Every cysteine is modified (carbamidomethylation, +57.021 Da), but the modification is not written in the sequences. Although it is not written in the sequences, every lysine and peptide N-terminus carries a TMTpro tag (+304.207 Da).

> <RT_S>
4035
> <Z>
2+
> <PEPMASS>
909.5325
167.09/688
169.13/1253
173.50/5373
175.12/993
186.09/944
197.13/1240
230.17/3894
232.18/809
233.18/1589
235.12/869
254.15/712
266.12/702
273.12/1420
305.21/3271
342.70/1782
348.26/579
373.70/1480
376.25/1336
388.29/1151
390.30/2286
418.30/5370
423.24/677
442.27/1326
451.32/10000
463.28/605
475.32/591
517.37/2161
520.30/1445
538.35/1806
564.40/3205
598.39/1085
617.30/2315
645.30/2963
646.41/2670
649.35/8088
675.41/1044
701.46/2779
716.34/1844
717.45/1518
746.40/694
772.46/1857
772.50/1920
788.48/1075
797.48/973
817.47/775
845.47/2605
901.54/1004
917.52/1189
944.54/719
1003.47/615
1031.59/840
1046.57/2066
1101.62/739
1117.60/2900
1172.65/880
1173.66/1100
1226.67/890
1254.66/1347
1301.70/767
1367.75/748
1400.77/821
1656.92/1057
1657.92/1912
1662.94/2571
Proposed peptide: LVEAAEEAHLK
Confidence: very high, 99%
Formula: C69[13C]14H138N16[15N]4O24
Monoisotopic mass: 1817.0544 Da
Mass error: -2.2 ppm
Bond coverage: 10 of 10
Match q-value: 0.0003
Taxon: Rattus norvegicus
Order taken from the database: none
Fragment assignments:
y1	451.32
b1	418.30
intact tag	305.21
y2	564.40
b8	1117.60
y3	701.46
b3	646.41
a1	390.30
b2	517.37
b7	1046.57
y4	772.50
b4	717.45
b9	1254.66
y5-H2O++	442.27
b6	917.52
y8 iso1	1173.66
b5	788.48
y5	901.54
a9	1226.67
y8	1172.65
y10	1400.77
y9	1301.70
b10	1367.75
y7	1101.62

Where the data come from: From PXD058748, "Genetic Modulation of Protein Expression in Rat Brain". The specimen is from Rattus norvegicus. Sample conditions: material: whole brain. Proteolytic enzyme: trypsin. Fragmentation: HCD; instrument: Orbitrap Fusion.